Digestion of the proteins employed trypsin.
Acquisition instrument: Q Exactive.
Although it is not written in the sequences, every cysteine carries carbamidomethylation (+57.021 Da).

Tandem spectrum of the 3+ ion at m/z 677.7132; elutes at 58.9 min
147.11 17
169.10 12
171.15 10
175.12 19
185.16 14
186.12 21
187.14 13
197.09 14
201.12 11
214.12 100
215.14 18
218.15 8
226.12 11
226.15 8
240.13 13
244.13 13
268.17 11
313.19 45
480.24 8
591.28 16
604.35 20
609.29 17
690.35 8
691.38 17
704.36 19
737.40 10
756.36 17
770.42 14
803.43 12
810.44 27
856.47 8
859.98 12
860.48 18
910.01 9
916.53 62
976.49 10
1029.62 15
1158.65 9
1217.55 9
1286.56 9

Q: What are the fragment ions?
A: 147.11 (y1) | 604.35 (y5) | 691.38 (y6) | 916.53 (y8) | 1029.62 (y9) | 1158.65 (y10) | 810.44 (y14 2+) | 859.98 (y15 2+) | 214.12 (b2) | 313.19 (b3) | 197.09 (b2-NH3) | 186.12 (a2) | 226.15 (internal PK) | 244.13 (internal DK) | 860.48 (y15 2+ isotope)

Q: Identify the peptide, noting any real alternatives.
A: VNVVFADKEIPKSPFNVK - 99%

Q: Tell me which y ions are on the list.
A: y1, y5, y6, y8, y9, y10, y14 and y15.